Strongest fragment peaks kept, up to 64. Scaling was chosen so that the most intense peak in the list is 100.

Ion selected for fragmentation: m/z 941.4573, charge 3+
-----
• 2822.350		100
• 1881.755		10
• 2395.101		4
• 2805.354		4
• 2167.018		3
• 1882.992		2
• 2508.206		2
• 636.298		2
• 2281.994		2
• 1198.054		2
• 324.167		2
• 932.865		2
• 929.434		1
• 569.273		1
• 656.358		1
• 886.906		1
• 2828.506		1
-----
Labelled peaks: 2822.350 prec, 2395.101 y23, 2167.018 y21, 2508.206 y24, 2281.994 y22, 1198.054 y23^2, 569.273 y10^2, 656.358 b6, 886.906 y17^2
Proposed sequence: [Carbamidomethyl]-GSIILDSGHLSTASSSDDLKGEEGSFR (very weak)
Measured neutral mass: 2821.350 Da

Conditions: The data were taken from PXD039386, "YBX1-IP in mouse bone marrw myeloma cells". Species of origin: Mus musculus. Proteins interacting with YBX1 were immunoprecipitated from total lysate of mouse bone marrow myeloma cells using a YBX1 antibody and identified by mass spectrometry. Experimental condition: material: bone marrow myeloma cells; treatment: immunoprecipitation with anti-YBX1 antibody; extract: YBX1 immunoprecipitate, in-gel trypsin digest. The protease used was trypsin. Fragmentation by CID; spectra measured on Q Exactive HF.